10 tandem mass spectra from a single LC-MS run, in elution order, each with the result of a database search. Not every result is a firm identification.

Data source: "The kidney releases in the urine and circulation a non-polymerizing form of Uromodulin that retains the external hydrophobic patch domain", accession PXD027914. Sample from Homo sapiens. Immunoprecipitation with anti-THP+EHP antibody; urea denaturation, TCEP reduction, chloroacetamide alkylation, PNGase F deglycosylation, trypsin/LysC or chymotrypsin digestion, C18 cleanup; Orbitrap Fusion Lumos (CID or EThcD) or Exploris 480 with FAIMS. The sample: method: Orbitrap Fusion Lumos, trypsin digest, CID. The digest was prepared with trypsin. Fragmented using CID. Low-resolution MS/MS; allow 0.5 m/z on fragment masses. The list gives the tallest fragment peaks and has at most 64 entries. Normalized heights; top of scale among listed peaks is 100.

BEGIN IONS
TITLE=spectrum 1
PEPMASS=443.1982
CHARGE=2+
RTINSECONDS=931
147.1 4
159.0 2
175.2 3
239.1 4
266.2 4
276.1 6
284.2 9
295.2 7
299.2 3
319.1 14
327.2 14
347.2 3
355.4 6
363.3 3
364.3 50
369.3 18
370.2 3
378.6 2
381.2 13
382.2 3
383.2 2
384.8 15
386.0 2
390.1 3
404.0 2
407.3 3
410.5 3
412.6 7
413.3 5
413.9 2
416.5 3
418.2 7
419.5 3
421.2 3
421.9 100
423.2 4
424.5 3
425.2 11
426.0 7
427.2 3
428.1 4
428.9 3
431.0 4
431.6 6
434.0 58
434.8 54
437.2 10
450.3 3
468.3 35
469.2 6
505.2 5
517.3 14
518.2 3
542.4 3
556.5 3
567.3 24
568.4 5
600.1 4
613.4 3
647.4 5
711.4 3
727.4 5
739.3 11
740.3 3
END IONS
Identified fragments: 147.1 y1 +K; 284.2 y2 +H; 381.2 y3 +P; 468.3 y4 +S; 567.3 y5 +V; 727.4 y6 +C(cam); 364.3 y6^2; 159.0 b1 +(carb)-D; 319.1 b2 +C(cam); 418.2 b3 +V; 505.2 b4 +S; 739.3 b6 +PH; 266.2 y2-H2O; 450.3 y4-H2O; 390.1 a3; 434.0 precursor-H2O^2; 382.2 y3+i; 469.2 y4+i; 568.4 y5+i; 740.3 b6+i
Suggested sequence: (carb)-DC(cam)VSPHK 0.90

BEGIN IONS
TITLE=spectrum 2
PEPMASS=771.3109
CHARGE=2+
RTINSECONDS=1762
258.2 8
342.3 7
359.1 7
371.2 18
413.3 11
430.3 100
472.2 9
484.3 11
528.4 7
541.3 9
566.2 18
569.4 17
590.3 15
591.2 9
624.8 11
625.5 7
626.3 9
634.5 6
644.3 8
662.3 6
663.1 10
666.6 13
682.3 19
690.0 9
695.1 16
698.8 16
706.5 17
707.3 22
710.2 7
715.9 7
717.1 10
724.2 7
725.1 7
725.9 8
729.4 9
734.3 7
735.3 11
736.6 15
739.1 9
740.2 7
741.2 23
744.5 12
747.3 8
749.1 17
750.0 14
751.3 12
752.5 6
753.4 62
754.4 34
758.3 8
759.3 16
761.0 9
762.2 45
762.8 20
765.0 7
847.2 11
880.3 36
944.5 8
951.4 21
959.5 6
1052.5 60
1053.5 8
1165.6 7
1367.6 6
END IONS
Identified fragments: 566.2 y4; 695.1 y5 +E; 880.3 y7 +NA; 951.4 y8 +A; 1052.5 y9 +T; 1165.6 y10 +I; 662.3 b6; 1367.6 b12; 258.2 b2-H2O; 359.1 b3-H2O; 472.2 b4-H2O; 644.3 b6-H2O; 758.3 b7-H2O; 759.3 b7-NH3; 959.5 b9-NH3; 762.2 precursor-H2O^2; 1053.5 y9+i
Suggested sequence: N(deam)C(cam)TITANAEC(cam)AC(cam)R 0.95

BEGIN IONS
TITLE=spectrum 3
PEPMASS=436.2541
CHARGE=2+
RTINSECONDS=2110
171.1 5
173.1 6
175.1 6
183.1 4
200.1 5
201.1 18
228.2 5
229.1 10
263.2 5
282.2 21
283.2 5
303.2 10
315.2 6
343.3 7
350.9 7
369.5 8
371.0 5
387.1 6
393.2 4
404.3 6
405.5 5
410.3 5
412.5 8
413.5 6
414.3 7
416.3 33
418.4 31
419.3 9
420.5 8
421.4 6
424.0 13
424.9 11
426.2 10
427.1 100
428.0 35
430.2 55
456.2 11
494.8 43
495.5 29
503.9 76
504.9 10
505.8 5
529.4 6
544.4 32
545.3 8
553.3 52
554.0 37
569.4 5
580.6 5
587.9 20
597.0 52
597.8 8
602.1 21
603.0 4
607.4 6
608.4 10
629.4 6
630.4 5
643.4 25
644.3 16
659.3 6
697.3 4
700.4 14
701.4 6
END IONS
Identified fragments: 175.1 y1 +R; 303.2 y2 +Q; 416.3 y3 +L; 529.4 y4 +I; 643.4 y5 +N; 229.1 b2 +LD; 343.3 b3 +N; 456.2 b4 +I; 569.4 b5 +L; 697.3 b6 +Q; 201.1 a2; 315.2 a3; 427.1 precursor-H2O^2
Suggested sequence: LDNILQR 0.55

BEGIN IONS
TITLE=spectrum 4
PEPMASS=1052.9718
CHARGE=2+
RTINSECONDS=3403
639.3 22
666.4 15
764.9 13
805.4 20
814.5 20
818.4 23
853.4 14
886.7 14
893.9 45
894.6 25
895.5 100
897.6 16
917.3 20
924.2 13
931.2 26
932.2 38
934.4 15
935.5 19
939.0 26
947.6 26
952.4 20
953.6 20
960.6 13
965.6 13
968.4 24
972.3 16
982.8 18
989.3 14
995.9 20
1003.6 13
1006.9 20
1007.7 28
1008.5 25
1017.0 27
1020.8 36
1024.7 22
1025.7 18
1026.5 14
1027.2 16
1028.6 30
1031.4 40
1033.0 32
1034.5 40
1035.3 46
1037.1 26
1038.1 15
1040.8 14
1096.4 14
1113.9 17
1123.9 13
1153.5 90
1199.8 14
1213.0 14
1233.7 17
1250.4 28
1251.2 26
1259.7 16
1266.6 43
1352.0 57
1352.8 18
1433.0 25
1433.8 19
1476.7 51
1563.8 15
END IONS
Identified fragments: 805.4 y7; 968.4 y8 +Y; 1096.4 y9 +Q; 1153.5 y10 +G; 1266.6 y11 +I; 1476.7 y13 +PI; 1563.8 y14 +S; 895.5 y16^2 +PE; 939.0 y17^2 +S; 995.9 y19^2 +GG; 952.4 b10; 934.4 b10-H2O; 935.5 b10-NH3
Suggested sequence: NGGSPESPIIGQYC(cam)GN(deam)SNPR 0.65; NGGSPESPIIGQYC(cam)GNSN(deam)PR 0.30
The site of the modification is ambiguous.

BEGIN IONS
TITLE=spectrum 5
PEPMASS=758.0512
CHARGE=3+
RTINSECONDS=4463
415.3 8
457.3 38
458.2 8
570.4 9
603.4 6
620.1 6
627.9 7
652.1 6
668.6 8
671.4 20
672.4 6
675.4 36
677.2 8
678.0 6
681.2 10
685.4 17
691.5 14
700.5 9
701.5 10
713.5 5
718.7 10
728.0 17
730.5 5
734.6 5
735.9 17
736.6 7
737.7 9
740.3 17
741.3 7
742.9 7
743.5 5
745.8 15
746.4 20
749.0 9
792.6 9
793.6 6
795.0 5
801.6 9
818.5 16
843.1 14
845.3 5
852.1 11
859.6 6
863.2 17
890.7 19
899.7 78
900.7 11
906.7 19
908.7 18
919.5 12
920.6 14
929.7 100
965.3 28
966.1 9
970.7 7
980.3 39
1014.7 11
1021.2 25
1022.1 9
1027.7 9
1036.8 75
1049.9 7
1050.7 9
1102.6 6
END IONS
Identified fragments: 457.3 y4; 671.4 y6 +TI; 818.5 y7 +F; 919.5 y8 +T; 795.0 y14^2; 845.3 y15^2 +T; 929.7 y17^2 +PA; 620.1 y17^3; 980.3 y18^2 +T; 1036.8 y19^2 +L; 691.5 y19^3; 415.3 b4; 627.9 b12^2; 728.0 b14^2 +VT; 801.6 b15^2 +F; 852.1 b16^2 +T; 908.7 b17^2 +I; 792.6 b15-H2O^2; 843.1 b16-H2O^2; 899.7 b17-H2O^2; 570.4 y5 or b11^2; 458.2 y4+i; 672.4 y6+i
Suggested sequence: TVLTPATNHM(ox)GN(deam)VTFTIPANR 0.55; TVLTPATN(deam)HM(ox)GNVTFTIPANR 0.35
The site of the modification is ambiguous.

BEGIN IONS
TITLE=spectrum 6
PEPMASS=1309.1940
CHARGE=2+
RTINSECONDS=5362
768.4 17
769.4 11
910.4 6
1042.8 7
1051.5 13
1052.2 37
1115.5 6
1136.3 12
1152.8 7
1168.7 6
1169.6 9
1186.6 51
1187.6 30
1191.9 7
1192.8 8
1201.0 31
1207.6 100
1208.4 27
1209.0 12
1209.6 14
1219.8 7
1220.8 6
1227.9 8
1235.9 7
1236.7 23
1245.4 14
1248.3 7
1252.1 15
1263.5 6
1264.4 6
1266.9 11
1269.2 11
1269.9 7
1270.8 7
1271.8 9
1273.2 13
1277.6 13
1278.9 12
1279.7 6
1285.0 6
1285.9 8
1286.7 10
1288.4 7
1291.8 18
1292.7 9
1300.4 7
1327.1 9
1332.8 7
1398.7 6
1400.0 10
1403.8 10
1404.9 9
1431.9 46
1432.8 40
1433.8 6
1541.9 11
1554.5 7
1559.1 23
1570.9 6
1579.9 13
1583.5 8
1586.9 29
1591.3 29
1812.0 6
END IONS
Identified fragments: 1186.6 y11; 1398.7 y13 +LV; 1051.5 y19^2; 1152.8 y21^2 +SN(deam); 1209.0 y22^2 +L; 910.4 b8; 1219.8 b11 +PVI; 1332.8 b12 +L; 1431.9 b13 +V; 1136.3 b21^2; 1201.0 b22^2 +E; 1168.7 y11-H2O; 1169.6 y11-NH3; 1403.8 a13; 1187.6 y11+i; 1220.8 b11+i; 1432.8 b13+i
Suggested sequence: AELSN(deam)HTRPVILVPGC(cam)LGNQLEAK 0.85

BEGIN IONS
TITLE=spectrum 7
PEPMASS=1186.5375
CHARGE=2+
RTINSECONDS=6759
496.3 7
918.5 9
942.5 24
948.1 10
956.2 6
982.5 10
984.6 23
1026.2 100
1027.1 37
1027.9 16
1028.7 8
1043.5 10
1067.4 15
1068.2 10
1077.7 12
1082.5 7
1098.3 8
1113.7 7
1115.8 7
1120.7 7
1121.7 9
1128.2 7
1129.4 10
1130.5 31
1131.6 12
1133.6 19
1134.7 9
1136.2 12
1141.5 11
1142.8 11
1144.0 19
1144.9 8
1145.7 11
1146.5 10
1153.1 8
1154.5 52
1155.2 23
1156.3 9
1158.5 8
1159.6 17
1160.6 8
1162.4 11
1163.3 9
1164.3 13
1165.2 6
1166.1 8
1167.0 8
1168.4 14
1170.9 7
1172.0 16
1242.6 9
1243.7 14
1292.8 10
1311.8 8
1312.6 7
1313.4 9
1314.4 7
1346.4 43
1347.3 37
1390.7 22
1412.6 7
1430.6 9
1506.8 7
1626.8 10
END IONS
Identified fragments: 496.3 y4; 942.5 y8; 1043.5 y9 +T; 1130.5 y10 +S; 1243.7 y11 +I; 1390.7 y12 +F; 1626.8 y14 +HV; 984.6 y17^2 +PED; 1077.7 y18^2 +W; 982.5 b8; 1129.4 b9 +F; 1242.6 b10 +I; 1430.6 b12 +ST; 1412.6 b12-H2O; 1131.6 y10+i
Suggested sequence: M(ox)AWPEDHVFISTPSFN(deam)YTGR 0.85

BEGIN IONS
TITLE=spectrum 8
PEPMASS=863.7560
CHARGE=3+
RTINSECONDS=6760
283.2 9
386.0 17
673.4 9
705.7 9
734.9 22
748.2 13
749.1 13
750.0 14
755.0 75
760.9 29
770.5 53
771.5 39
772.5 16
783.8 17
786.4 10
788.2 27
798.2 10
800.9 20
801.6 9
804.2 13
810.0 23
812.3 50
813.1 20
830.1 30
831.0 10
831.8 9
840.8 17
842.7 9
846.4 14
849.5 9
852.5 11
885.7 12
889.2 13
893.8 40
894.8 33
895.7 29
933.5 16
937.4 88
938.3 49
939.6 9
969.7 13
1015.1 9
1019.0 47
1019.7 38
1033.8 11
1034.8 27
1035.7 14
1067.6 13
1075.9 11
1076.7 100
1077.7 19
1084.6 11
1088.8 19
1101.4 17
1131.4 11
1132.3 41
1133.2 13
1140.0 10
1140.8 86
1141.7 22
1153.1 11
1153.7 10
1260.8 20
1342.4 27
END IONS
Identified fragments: 783.8 y13^2; 812.3 y14^2 +G; 893.8 y15^2 +Y; 937.4 y16^2 +S; 1019.0 y17^2 +Y; 1075.9 y18^2 +N; 1140.0 y19^2 +Q; 786.4 b6-NH3; 283.2 a2
Suggested sequence: YFQNYSYGGVIQ(deam)DDHIPFLRR 0.70; YFQN(deam)YSYGGVIQDDHIPFLRR 0.10
The site of the modification is ambiguous.

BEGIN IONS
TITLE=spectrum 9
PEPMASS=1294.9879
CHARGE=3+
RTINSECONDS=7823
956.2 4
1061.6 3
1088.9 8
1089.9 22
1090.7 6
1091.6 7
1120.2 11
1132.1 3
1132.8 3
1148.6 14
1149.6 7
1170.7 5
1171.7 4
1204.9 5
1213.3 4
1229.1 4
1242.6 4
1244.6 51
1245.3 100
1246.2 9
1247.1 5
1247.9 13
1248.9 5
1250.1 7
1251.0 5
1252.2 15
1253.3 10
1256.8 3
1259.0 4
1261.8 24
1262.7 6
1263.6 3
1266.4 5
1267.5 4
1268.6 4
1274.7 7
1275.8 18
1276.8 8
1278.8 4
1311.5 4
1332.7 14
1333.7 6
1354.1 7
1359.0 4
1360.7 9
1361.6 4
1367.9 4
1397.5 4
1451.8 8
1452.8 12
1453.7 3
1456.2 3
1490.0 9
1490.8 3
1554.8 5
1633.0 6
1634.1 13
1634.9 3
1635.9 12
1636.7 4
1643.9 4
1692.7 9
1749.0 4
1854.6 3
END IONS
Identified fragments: 1148.6 y10; 1360.7 y12 +VI; 1091.6 y21^2; 1120.2 y22^2 +G; 1170.7 y23^2 +T; 1275.8 y25^2 +PL; 1397.5 y27^2 +SR; 1490.0 y29^2 +GQ; 1635.9 y31^2 +YE; 1692.7 y32^2 +L; 1749.0 y33^2 +I; 1332.7 b12; 1643.9 b15 +PLT; 1367.9 b27^2; 1854.6 b36^2; 1244.6 y11-NH3; 1261.8 b25^2 or y11; 1149.6 y10+i; 1333.7 b12+i; 1361.6 y12+i
Suggested sequence: NTGLILYEGQSRPLTGPAGSGPQNLVISDEDDLEAVR selected as M+1 0.15; NTGLILYEGQSRPLTGPAGSGPQN(deam)LVISDEDDLEAVR 0.05; NTGLILYEGQ(deam)SRPLTGPAGSGPQNLVISDEDDLEAVR 0.05

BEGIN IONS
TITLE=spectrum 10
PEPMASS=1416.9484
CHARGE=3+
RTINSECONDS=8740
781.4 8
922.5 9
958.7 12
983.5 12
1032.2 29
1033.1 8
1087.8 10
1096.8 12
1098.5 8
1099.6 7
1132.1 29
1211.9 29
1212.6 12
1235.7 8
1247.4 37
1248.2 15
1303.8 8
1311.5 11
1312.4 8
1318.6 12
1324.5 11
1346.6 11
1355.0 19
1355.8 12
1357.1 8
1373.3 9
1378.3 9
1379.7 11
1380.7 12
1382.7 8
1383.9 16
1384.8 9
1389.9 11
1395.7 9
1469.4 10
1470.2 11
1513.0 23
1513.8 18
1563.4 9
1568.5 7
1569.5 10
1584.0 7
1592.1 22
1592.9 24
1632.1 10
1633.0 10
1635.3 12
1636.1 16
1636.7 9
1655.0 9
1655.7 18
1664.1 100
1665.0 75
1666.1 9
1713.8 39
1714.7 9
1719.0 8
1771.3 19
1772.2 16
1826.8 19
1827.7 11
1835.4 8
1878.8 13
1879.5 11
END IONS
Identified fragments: 781.4 y6; 983.5 y8 +SD; 1098.5 y9 +D; 1235.7 y10 +H; 1382.7 y11 +F; 958.7 y15^2; 1032.2 y16^2 +F; 1096.8 y17^2 +Q(deam); 1132.1 y18^2 +A; 1247.4 y20^2 +AC(cam); 1311.5 y21^2 +Q; 1355.0 y22^2 +S; 1469.4 y24^2 +NN; 1513.0 y25^2 +S; 1563.4 y26^2 +T; 1592.1 y27^2 +G; 1635.3 y28^2 +S; 1664.1 y29^2 +G; 1878.8 y33^2; 1655.7 y13-H2O
Suggested sequence: YNLTSQDVGSGTSNNSQAC(cam)AQ(deam)FLEQYFHDSDLAQFM(ox)R selected as M+2 0.45; YNLTSQDVGSGTSNNSQAC(cam)AQFLEQ(deam)YFHDSDLAQFM(ox)R selected as M+2 0.30